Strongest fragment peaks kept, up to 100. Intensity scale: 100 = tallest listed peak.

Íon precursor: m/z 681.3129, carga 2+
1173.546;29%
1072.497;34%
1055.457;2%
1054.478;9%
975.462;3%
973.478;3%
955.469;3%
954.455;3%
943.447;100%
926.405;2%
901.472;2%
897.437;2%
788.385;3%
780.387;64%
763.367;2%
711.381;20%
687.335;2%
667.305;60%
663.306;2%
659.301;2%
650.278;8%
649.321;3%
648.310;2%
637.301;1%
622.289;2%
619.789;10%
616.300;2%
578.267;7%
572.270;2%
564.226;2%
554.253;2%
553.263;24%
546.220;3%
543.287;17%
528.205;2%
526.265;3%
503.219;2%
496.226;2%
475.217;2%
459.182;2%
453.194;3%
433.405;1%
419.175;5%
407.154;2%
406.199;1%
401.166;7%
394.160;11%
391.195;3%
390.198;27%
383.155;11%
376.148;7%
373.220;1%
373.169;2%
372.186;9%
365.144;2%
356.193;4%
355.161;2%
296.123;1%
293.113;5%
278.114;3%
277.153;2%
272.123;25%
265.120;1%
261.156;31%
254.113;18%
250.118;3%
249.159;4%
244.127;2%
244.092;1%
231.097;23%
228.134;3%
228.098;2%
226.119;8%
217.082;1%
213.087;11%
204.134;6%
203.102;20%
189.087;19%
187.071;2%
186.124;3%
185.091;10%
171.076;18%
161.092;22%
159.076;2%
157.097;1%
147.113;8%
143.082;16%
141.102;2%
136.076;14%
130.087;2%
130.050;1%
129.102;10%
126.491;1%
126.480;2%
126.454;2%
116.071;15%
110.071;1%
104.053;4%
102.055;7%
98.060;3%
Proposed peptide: STTEYLNYEGGK
How sure: 0.99
PTMs: none; Molecular formula: C59H88N14O23; Theoretical neutral mass: 1360.6147 Da; Precursor error: -2.5 ppm; Share of listed intensity explained: 76%; Bonds covered: 10 of 11; Organism: Sordaria macrospora; Precursor neutral mass: 1360.611 Da
Peak assignments: 102.055 is immonium E; 129.102 is y1-18; 130.087 is y1-17; 136.076 is immonium Y; 147.113 is y1; 159.076 is EG-28 internal; 161.092 is a2; 171.076 is b2-18; 185.091 is TT-18 internal; 186.124 is y2-18; 187.071 is EG internal; 189.087 is b2; 203.102 is TT internal; 204.134 is y2; 213.087 is TE-18 internal; 228.134 is LN internal; 231.097 is TE internal; 244.092 is EGG internal; 244.127 is y3-17; 249.159 is YL-28 internal; 250.118 is NY-28 internal; 261.156 is y3; 265.120 is EY-28 internal; 272.123 is b3-18; 277.153 is YL internal; 278.114 is NY internal; 293.113 is EY internal; 372.186 is y4-18; 373.169 is y4-17; 376.148 is TEY-18 internal; 390.198 is y4; 391.195 is YLN internal; 394.160 is TEY internal; 401.166 is b4-18; 406.199 is EYL internal; 407.154 is NYE internal; 419.175 is b4; 553.263 is y5; 564.226 is b5-18; 578.267 is y10-18^2; 650.278 is y6-17; 667.305 is y6; 763.367 is y7-17; 780.387 is y7; 943.447 is y8; 1054.478 is y9-18; 1055.457 is y9-17; 1072.497 is y9; 1173.546 is y10

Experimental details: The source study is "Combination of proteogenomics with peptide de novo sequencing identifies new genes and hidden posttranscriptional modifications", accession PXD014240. In terms of species, the sample is from Sordaria macrospora. Experimental condition: strain: R19027 (wild type); genotype: wild type; genome: PRJNA391581; material: mycelium; time: 7 days; medium: BMM liquid medium; method: trypsin digestion, pH 8. The proteins had been digested by trypsin.